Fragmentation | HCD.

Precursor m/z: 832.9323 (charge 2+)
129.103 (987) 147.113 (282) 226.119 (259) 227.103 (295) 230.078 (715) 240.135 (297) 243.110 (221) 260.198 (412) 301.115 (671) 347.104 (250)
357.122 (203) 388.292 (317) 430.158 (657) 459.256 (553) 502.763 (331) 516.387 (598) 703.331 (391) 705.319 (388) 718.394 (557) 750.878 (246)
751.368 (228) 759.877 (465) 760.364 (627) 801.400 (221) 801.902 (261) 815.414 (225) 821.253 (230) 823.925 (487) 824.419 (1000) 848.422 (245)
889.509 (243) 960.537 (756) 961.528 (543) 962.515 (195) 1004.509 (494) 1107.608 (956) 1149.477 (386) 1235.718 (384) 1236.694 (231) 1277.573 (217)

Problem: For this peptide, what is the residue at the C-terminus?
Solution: Lysine (K)

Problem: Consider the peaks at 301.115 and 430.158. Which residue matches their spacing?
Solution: A residue mass of 129.043, that of glutamate (E), matches the observed gap of 129.043.

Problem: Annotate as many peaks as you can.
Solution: 147.113 (y1+); 260.198 (y2+); 388.292 (y3+); 516.387 (y4+); 889.509 (y7+); 960.537 (y8+); 1107.608 (y9+); 718.394 (y12++); 230.078 (b2+); 301.115 (b3+); 430.158 (b4+); 705.319 (b6+); 1149.477 (b10+); 1277.573 (b11+); 703.331 (b12++); 759.877 (b13++); 129.103 (y1-H2O+); 750.878 (b13-H2O++); 751.368 (b13-NH3++); 823.925 (precursor-H2O++); 824.419 (precursor-NH3++)

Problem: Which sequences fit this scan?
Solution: NDAEKFAEEDKKLK (99%)

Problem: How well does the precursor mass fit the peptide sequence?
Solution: The calculated m/z is 832.9281, so the error is +5.0 ppm.

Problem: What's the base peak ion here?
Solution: The signal at m/z 824.419 corresponds to precursor-NH3++, namely the whole peptide after loss of ammonia.